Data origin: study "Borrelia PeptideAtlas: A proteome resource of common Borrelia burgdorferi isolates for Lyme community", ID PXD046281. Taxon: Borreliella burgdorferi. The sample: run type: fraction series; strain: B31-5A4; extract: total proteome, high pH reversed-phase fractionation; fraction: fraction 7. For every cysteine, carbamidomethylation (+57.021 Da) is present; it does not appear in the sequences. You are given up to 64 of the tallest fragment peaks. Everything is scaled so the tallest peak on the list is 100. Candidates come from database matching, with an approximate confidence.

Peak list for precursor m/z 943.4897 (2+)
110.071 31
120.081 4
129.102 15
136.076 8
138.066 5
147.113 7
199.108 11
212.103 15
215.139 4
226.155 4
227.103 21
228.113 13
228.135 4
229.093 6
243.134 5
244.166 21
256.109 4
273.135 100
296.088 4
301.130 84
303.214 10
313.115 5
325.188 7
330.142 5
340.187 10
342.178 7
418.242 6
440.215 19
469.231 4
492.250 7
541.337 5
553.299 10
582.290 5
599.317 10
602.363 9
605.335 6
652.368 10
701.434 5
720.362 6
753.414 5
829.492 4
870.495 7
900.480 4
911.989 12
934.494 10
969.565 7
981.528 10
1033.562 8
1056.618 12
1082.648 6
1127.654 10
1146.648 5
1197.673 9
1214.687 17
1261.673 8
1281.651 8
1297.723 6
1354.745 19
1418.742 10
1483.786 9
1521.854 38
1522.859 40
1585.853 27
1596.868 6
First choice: HYPNIDIVTLDITM(+15.99)PK
Assignment confidence: 0.99
PTMs: oxidation on M14; Theoretical neutral mass: 1884.9655 Da; Error: -0.4 ppm; Matched intensity: 66%; Cleavages seen: 10 of 15; Neutral mass: 1884.965 Da; Order taken from the database: H1-Y2, P3-I5, T9-L10, T13-M14
Marked peaks: imm(H) 110.071, y1-H2O 129.102, imm(Y) 136.076, y1 147.113, int. PN 212.103, int. TL 215.139, y2-H2O 226.155, int. NI 228.135, y2 244.166, a2 273.135, b2 301.130, int. PNI 325.188, int. PNID 440.215, y4 492.250, y5-CH4SO 541.337, int. PNIDI 553.299, y5 605.335, int. PNIDIV 652.368, y6 720.362, y8-CH4SO 870.495, y8 934.494, y9-CH4SO 969.565, y9 1033.562, y10-CH4SO 1082.648, y10 1146.648, y11-CH4SO 1197.673, y11 1261.673, b11 1281.651, y14-CH4SO 1521.854, y14-CH4SO 13C 1522.859, y14 1585.853